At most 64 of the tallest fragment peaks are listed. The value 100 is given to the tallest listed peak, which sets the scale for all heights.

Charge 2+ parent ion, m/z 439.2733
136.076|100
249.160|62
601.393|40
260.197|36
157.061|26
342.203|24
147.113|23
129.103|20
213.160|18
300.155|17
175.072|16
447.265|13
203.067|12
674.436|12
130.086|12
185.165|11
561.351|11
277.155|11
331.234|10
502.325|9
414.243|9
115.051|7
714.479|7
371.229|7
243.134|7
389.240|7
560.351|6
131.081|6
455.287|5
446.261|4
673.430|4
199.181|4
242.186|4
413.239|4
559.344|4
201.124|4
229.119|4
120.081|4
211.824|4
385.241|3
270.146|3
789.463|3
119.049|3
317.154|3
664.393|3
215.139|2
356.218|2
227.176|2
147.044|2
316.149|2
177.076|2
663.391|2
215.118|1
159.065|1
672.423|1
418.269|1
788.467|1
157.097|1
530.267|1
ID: YIVLELK
Estimated confidence: very strong
Modified residues: none; Chemical formula: C43H72N8O11; Calculated mass: 876.5321 Da; Error: -0.0 ppm; Explained intensity: 65%; Cleavages seen: 6 of 6; From protein: GTPase Obg (obg, P20964); Residues: 150-156; Observed mass: 876.532 Da; Order taken from the database: none
Marked peaks: 129.10 (y1-H2O), 130.09 (y1-NH3), 136.08 (Imm-Y), 147.11 (y1), 185.17 (int IV-CO), 213.16 (int IV), 215.14 (int LE-CO), 242.19 (y2-H2O), 243.13 (int LE), 249.16 (a2), 260.20 (y2), 277.16 (b2), 342.20 (int VLE), 356.22 (int LEL), 371.23 (y3-H2O), 389.24 (y3), 455.29 (int IVLE), 502.33 (y4), 601.39 (y5), 714.48 (y6)

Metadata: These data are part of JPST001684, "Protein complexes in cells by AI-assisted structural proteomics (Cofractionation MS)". Material from Bacillus subtilis subsp. subtilis str. 168 was analysed. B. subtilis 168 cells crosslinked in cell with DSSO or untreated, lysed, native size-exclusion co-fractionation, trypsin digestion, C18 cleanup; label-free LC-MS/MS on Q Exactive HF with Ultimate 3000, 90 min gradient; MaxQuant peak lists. Recorded for this sample: strain: 168. Proteins were cut into peptides with trypsin.